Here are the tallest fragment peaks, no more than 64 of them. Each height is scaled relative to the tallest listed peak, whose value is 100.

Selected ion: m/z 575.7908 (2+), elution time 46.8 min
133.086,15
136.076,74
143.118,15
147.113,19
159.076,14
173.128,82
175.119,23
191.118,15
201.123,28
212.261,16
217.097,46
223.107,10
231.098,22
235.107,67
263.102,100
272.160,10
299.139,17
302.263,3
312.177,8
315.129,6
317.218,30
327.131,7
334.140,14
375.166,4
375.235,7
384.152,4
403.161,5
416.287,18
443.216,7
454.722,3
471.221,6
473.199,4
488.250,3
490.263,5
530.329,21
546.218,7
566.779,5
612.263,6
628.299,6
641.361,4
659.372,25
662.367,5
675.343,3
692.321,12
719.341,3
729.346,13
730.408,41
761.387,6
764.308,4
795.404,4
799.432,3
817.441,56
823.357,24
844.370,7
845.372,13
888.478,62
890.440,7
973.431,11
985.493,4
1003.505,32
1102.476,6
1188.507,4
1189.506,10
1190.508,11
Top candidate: FDASAENVGIK (confident, 99%)
Mods: none | Elemental formula: C50H79N13O18 | Mass error: +0.4 ppm | Matched intensity: 47% | Backbone bonds with an ion: 9 of 10 | Protein match: Proliferation marker protein Ki-67 (Mki67, E9PVX6) | Residues: 3041-3051 | Protein's organism: Mus musculus | Neutral mass: 1149.567 Da | Residues the ladder does not order: G9-I10
Fragment annotation: 147.113 y1; 159.076 internal-AS; 235.107 a2; 263.102 b2; 315.129 internal-AEN; 317.218 y3; 334.140 b3; 403.161 b4-H2O; 416.287 y4; 530.329 y5; 566.779 parent-H2O(2+); 641.361 y6-H2O; 659.372 y6; 730.408 y7; 799.432 y8-H2O; 817.441 y8; 888.478 y9; 985.493 y10-H2O; 1003.505 y10
Further peaks fit a co-eluting peptide: TVAVYSEQDTGQMHR, 3+, precursor 574.60. Ions: 175.119 y1; 201.123 b2; 272.160 b3; 312.177 y2; 443.216 y3; 628.299 y5; 729.346 y6; 844.370 y7; 1188.507 y10

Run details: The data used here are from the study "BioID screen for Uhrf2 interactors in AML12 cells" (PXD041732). Organism(s): Mus musculus. Sample conditions: strain: AML12; material: hepatocyte cell line cells; genotype: doxycycline-inducible Uhrf2-BioID; treatment: doxycycline + MG-132; dose: doxycycline 10 ug/ml, MG-132 5 uM; medium: DMEM, 10% FBS, 1% penicillin/streptomycin, 50 uM biotin; extract: streptavidin pull-down of biotinylated proteins. The proteins underwent trypsin digestion. Spectrometer: Q Exactive HF.